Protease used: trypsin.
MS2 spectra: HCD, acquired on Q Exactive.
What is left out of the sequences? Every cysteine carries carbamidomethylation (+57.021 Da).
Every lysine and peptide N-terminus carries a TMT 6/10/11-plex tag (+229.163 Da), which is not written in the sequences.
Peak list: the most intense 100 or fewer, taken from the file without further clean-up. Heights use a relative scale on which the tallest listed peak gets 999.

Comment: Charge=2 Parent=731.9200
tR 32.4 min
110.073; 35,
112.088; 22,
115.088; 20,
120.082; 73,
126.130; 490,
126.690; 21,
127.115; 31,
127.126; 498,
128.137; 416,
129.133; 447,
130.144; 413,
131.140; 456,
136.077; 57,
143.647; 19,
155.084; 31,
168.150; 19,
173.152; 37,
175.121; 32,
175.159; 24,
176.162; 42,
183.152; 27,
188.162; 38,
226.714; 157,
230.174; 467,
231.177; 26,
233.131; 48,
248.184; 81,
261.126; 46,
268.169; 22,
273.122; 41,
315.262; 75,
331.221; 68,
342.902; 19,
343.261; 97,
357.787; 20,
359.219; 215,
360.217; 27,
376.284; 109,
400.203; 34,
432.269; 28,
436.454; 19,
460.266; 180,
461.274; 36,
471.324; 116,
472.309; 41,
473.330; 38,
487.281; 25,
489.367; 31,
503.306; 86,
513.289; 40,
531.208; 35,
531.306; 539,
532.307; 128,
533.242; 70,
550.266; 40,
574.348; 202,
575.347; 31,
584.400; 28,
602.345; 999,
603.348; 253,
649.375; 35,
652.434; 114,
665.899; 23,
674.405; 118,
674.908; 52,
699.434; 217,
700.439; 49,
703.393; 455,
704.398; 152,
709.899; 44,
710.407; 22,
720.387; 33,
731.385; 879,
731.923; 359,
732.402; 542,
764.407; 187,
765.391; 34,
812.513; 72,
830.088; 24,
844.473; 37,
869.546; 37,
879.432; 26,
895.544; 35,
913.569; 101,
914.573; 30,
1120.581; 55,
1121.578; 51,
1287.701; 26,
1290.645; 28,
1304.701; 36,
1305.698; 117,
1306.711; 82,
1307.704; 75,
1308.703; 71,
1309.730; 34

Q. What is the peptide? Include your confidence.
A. LQIDLTPYRD
Certainty: 99%

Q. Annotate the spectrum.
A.
550.27	y4
764.41	y6
879.43	y7
1120.58	y9
343.26	b1
471.32	b2
584.40	b3
699.43	b4
812.51	b5
913.57	b6
273.12	y2-NH3
533.24	y4-NH3
895.54	b6-H2O
315.26	a1
731.92	precursor++
112.09	immonium R-NH3
136.08	immonium Y
230.17	whole tag
126.13	reporter ion
127.13	reporter ion
128.14	reporter ion
129.13	reporter ion
130.14	reporter ion
131.14	reporter ion
231.18	whole tag isotope
700.44	b4 isotope
914.57	b6 isotope
1121.58	y9 isotope

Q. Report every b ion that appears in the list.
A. b1, b2, b3, b4, b5 and b6.

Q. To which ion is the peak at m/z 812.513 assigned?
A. m/z 812.513 represents b5, namely the first 5 residues (LQIDL), charge 1+.